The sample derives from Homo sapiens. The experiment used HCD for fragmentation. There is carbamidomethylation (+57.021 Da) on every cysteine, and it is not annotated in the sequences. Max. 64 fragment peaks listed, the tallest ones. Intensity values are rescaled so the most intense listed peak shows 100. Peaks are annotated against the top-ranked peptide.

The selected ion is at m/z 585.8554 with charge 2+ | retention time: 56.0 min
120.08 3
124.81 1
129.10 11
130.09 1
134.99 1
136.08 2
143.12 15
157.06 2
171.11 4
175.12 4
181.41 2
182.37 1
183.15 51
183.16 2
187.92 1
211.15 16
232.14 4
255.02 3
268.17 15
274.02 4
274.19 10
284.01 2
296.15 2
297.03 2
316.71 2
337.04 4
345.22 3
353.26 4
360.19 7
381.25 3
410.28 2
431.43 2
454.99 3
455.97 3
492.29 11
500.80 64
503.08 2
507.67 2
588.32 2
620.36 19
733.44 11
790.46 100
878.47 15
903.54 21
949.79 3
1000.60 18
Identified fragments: 175.12: y_1 | 232.14: y_2 | 345.22: y_3 | 492.29: y_4 | 620.36: y_5 | 733.44: y_6 | 790.46: y_7 | 903.54: y_8 | 1000.60: y_9 | 500.80: y_9^2 | 171.11: b_2 | 268.17: b_3 | 381.25: b_4 | 143.12: a_2 | 353.26: a_4 | 183.15: internal LP-CO | 211.15: internal LP | 120.08: immonium F
Best candidate: GLPIGLQFIGR
Assignment confidence: near certain, 99%
Other candidates: -
Elemental formula: C55H91N15O13
Error: +3.6 ppm
Matched intensity: 80%
Species: Homo sapiens